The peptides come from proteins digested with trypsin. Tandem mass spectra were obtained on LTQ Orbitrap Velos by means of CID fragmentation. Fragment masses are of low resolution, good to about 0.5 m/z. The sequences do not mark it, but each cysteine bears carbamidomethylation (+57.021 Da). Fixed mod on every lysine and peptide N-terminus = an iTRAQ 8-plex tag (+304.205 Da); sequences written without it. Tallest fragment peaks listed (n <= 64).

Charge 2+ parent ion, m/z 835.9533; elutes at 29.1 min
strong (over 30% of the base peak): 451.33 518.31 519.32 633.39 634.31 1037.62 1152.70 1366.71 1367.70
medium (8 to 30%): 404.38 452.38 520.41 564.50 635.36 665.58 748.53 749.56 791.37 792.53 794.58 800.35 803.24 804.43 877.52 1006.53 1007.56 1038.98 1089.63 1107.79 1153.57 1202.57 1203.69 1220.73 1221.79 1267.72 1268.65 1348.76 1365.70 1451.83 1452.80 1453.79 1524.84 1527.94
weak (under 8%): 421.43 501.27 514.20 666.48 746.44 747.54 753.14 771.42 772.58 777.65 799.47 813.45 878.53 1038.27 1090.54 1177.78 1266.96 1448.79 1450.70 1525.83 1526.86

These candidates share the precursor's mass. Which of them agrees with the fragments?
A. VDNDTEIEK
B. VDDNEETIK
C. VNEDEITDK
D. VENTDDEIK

B. Matching the b and y ions to the spectrum gives 10 for A, 15 for B, 7 for C and 8 for D.

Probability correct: 99%
Peak assignments: 404.38 [b1] | 451.33 [y1] | 452.38 [y1+i] | 501.27 [b2-H2O] | 519.32 [b2] | 520.41 [b2+i] | 564.50 [y2] | 634.31 [b3 or y8²⁺] | 665.58 [y3] | 666.48 [y3+i] | 748.53 [b4] | 749.56 [b4+i] | 777.65 [y4-NH3] | 794.58 [y4] | 877.52 [b5] | 878.53 [b5+i] | 1006.53 [b6] | 1007.56 [b6+i] | 1037.62 [y6] | 1089.63 [b7-H2O] | 1152.70 [y7] | 1153.57 [y7+i] | 1220.73 [b8] | 1221.79 [b8+i] | 1267.72 [y8] | 1268.65 [y8+i]